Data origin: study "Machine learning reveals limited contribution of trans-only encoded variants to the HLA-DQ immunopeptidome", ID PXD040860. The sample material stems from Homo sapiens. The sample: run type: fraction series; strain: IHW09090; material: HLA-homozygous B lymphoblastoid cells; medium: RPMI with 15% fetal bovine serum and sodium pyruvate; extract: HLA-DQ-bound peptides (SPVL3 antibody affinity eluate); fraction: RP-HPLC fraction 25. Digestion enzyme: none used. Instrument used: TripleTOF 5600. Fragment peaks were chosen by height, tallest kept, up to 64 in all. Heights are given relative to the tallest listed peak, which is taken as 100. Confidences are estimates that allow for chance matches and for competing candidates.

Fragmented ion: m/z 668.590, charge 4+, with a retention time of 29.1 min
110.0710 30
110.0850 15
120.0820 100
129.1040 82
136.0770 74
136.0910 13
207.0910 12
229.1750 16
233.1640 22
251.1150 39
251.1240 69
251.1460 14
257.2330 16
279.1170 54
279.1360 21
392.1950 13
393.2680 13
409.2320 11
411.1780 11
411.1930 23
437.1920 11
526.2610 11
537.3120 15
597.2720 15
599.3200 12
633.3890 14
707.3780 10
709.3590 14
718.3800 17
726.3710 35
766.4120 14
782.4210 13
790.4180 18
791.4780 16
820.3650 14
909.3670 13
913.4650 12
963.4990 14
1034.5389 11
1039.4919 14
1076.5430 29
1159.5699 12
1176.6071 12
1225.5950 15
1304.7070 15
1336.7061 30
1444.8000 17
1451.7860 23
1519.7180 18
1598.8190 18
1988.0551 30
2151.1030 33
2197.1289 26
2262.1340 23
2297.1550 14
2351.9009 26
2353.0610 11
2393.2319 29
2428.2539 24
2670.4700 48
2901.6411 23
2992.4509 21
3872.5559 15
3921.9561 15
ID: MFLQYYLNEQGDRVYTLKKFD
Certainty: very likely
Modified residues: none | Formula: C124H183N29O35S | Calculated mass: 2670.3152 Da | Share of listed intensity explained: 35% | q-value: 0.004 | Source protein: H/ACA ribonucleoprotein complex subunit 3 (NOP10, Q9NPE3) | Position in protein: 1-21
Fragment annotation:
537.3120 → y4
251.1460 → y6^3
1598.8190 → y13
913.4650 → y15^2
1076.5430 → y17^2
2393.2319 → y19
279.1170 → b2
392.1950 → b3
1451.7860 → y12-H2O
726.3710 → y12-H2O^2
2262.1340 → y18-H2O
251.1240 → a2
120.0820 → imm. F
136.0770 → imm. Y